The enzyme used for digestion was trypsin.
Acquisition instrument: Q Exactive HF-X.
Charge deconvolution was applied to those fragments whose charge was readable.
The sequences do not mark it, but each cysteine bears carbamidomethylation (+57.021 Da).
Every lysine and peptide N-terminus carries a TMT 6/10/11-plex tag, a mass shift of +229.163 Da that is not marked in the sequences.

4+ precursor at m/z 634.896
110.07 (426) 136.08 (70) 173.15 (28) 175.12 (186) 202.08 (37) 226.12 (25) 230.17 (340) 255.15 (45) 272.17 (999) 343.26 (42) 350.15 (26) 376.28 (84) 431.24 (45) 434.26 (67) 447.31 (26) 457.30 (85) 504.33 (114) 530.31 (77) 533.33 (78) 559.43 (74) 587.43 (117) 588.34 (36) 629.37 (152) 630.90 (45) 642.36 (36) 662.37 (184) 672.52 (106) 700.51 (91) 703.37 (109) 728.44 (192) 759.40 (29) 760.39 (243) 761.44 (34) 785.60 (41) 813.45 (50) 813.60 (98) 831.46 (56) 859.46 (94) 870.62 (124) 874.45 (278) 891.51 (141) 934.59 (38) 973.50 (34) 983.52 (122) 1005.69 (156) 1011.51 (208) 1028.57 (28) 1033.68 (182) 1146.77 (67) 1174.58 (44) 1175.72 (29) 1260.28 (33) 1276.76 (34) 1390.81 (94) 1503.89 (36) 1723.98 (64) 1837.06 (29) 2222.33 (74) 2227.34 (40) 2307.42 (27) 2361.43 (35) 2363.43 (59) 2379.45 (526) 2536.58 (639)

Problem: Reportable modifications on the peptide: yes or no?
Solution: Negative.

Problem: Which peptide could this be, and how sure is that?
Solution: KILGYINTGKQEGAK
Probability: 99%

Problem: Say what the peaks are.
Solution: 136.08 = immonium Y, 230.17 = cleaved tag, 376.28 = y_1, 447.31 = y_2, 504.33 = y_3, 559.43 = a_1, 587.43 = b_1, 630.90 = b_7++, 672.52 = a_2, 700.51 = b_2, 761.44 = y_5, 785.60 = a_3, 813.60 = b_3, 870.62 = b_4, 1005.69 = a_5, 1033.68 = b_5, 1146.77 = b_6, 1175.72 = y_7, 1276.76 = y_8, 1390.81 = y_9, 1503.89 = y_10, 1723.98 = y_12, 1837.06 = y_13, 2536.58 = parent

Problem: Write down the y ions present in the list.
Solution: y1, y2, y3, y5, y7, y8, y9, y10, y12 and y13.

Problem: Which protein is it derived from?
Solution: Aldehyde dehydrogenase, mitochondrial (ALDH2, P05091), residues 369 to 383.

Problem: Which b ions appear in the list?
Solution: b1, b2, b3, b4, b5, b6 and b7.